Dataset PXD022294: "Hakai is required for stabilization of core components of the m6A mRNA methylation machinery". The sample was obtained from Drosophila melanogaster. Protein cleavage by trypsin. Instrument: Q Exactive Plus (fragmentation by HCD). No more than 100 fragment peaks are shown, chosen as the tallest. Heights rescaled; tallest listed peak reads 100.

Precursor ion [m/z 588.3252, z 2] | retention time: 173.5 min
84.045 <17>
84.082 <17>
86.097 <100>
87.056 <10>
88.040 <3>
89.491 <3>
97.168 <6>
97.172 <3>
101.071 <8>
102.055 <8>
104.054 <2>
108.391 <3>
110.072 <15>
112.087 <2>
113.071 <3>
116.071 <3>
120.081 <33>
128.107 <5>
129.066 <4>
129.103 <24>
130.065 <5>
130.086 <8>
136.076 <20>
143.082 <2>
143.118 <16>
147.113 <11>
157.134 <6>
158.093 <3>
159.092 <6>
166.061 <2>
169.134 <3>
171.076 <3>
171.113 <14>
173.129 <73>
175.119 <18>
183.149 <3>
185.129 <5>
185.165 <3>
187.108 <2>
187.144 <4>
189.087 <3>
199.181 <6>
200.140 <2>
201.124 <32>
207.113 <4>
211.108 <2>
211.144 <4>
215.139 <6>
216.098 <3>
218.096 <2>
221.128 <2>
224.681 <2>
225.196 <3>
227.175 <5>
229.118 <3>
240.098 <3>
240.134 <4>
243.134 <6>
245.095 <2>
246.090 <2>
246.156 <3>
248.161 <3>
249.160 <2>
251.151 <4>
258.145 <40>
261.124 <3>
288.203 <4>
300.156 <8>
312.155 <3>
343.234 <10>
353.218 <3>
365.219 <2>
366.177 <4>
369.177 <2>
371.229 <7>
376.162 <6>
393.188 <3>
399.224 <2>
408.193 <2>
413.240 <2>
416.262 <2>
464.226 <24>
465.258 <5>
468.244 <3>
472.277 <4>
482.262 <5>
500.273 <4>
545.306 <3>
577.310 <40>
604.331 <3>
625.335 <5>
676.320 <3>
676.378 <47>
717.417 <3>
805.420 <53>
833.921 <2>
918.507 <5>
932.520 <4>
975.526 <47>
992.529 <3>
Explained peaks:
175.12,y1+ +R
393.19,y2+ +W[+31.9898]
464.23,y3+ +A
577.31,y4+ +I
676.38,y5+ +V
805.42,y6+ +E
918.51,y7+ +L
975.53,y8+ +G
201.12,b2+ +SL
258.15,b3+ +G
371.23,b4+ +L
500.27,b5+ +E
158.09,y1-NH3+
376.16,y2-NH3+
240.13,b3-H2O+
353.22,b4-H2O+
482.26,b5-H2O+
173.13,a2+
343.23,a4+
472.28,a5+
143.12,internal LG-CO
157.13,internal IA-CO
171.11,internal LG
185.13,internal IA
211.11,internal EV-H2O
215.14,internal LE-CO
229.12,internal EV
243.13,internal LE
300.16,internal GLE
399.22,internal GLEV
413.24,internal LGLE
84.05,imm(E-H2O)
86.10,imm(L/I)
102.06,imm(E)
112.09,imm(R-NH3)
159.09,imm(W)
Sequences that fit:
* SLGLEVIAW[+31.9898]R, probability 90%
Mods: dioxidation on W9; Molecular formula: C53H86N14O16; Matched intensity: 67%; Bonds covered: 8 of 9; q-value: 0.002; Source protein: Glutamate synthase [NADH] (Glts, M9NFH8); Taxon: Drosophila melanogaster; Residues the ladder does not order: S1-L2